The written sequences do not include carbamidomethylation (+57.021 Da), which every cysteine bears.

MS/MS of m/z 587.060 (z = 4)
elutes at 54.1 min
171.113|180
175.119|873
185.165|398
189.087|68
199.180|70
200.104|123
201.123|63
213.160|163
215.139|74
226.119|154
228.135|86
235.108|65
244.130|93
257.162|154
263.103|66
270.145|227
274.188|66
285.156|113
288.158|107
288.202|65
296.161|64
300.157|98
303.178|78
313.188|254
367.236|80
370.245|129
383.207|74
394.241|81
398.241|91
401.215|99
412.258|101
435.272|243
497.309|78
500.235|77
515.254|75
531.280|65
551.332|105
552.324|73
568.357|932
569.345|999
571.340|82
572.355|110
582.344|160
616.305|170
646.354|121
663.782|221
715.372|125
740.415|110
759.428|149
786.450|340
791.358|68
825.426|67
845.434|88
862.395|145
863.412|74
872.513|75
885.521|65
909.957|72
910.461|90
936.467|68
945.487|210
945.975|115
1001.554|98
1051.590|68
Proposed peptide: VLDKAEATSERYIEGTFFLR
Reliability: strong, 90%
Next best: none found
PTMs: none | Cleavages seen: 9 of 19 | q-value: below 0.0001 | Source protein: Xaa-Pro aminopeptidase (OGH68_18235, A0ABY6IHQ5) | Location: 240-259 | Species: Streptomyces peucetius | Neutral mass: 2344.211 Da
What each peak is:
171.113|180 "?"
175.119|873 "y1"
185.165|398 "a2"
189.087|68 "?"
199.180|70 "?"
200.104|123 "?"
201.123|63 "?"
213.160|163 "b2"
215.139|74 "?"
226.119|154 "?"
228.135|86 "?"
235.108|65 "?"
244.130|93 "?"
257.162|154 "?"
263.103|66 "?"
270.145|227 "?"
274.188|66 "?"
285.156|113 "?"
288.158|107 "?"
288.202|65 "y2"
296.161|64 "?"
300.157|98 "internal IEG"
303.178|78 "?"
313.188|254 "?"
367.236|80 "?"
370.245|129 "?"
383.207|74 "?"
394.241|81 "?"
398.241|91 "?"
401.215|99 "?"
412.258|101 "?"
435.272|243 "y3"
497.309|78 "?"
500.235|77 "?"
515.254|75 "?"
531.280|65 "?"
551.332|105 "?"
552.324|73 "?"
568.357|932 "?"
569.345|999 "?"
571.340|82 "?"
572.355|110 "?"
582.344|160 "y4"
616.305|170 "?"
646.354|121 "?"
663.782|221 "?"
715.372|125 "?"
740.415|110 "y6"
759.428|149 "?"
786.450|340 "?"
791.358|68 "?"
825.426|67 "?"
845.434|88 "y14^2"
862.395|145 "?"
863.412|74 "?"
872.513|75 "?"
885.521|65 "?"
909.957|72 "y15^2"
910.461|90 "y15^2+i"
936.467|68 "y16-H2O^2"
945.487|210 "y16^2"
945.975|115 "?"
1001.554|98 "?"
1051.590|68 "?"

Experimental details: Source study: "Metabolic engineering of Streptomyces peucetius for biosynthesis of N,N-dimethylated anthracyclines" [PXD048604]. Sample: Streptomyces peucetius subsp. caesius. Enzyme used for proteolysis: trypsin. Acquisition: HCD on Q Exactive HF.